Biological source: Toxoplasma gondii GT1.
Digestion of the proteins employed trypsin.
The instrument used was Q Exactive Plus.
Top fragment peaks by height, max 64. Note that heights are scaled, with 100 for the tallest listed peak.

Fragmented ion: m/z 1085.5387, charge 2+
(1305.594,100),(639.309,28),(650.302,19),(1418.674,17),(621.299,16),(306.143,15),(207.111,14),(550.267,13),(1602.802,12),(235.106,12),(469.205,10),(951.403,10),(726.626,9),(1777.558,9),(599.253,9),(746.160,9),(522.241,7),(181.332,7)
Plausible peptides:
1) SFAYVAIIPSAVWDESETGK | very likely
Molecular formula: C100H148N22O32
Monoisotopic mass: 2169.0630 Da
Mass error: -0.1 ppm
Intensity explained: 84%
Protein: Putative transmembrane protein (TGGT1_410370, S7VU98)
Taxon: Toxoplasma gondii
Measured neutral mass: 2169.063 Da
Order taken from the database: S1-F2, P9-V12, W13-D14, E15-K20
Ions assigned:
- a2, 207.111
- b2, 235.106
- b3, 306.143
- b4, 469.205
- b5-H2O, 550.267
- b6-H2O, 621.299
- b6, 639.309
- y6, 650.302
- y8, 951.403
- y12, 1305.594
- y13, 1418.674
- y15, 1602.802